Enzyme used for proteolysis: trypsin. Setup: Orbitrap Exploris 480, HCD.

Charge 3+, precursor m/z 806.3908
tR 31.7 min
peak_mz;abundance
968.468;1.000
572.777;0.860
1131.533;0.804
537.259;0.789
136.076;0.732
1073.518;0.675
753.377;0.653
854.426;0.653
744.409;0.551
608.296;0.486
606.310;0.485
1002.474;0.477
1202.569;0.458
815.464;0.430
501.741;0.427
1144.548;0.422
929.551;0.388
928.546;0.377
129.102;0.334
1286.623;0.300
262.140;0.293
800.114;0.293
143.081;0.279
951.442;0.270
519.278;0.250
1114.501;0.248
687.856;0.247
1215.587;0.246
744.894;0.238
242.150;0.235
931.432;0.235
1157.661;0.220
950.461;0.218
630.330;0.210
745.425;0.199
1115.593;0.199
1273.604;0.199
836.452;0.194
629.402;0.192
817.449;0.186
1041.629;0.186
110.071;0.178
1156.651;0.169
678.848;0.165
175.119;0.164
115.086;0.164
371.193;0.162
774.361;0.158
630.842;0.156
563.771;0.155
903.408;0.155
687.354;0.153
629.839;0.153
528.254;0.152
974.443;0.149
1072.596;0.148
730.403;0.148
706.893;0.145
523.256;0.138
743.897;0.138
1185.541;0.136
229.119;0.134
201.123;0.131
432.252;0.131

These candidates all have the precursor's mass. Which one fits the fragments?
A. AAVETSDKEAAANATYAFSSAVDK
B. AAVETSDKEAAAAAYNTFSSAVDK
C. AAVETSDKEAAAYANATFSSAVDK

The answer is B.

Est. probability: 99%
Peak annotations: {"115.086": "a2", "129.102": "y1-H2O", "136.076": "immonium Y", "143.081": "b2", "201.123": "int(VE-CO)", "229.119": "int(VE)", "242.150": "b3", "262.140": "y2", "371.193": "b4", "501.741": "b10++", "519.278": "y5", "528.254": "b11-H2O++", "537.259": "b11++", "563.771": "b12-H2O++", "572.777": "b12++", "606.310": "y6", "608.296": "b13++", "753.377": "y7", "854.426": "y8", "931.432": "b9", "950.461": "y9-H2O", "951.442": "y9-NH3", "968.468": "y9", "1002.474": "b10", "1073.518": "b11", "1114.501": "y10-NH3", "1131.533": "y10", "1144.548": "b12", "1185.541": "y11-NH3", "1202.569": "y11", "1215.587": "b13", "1273.604": "y12", "1286.623": "b14"}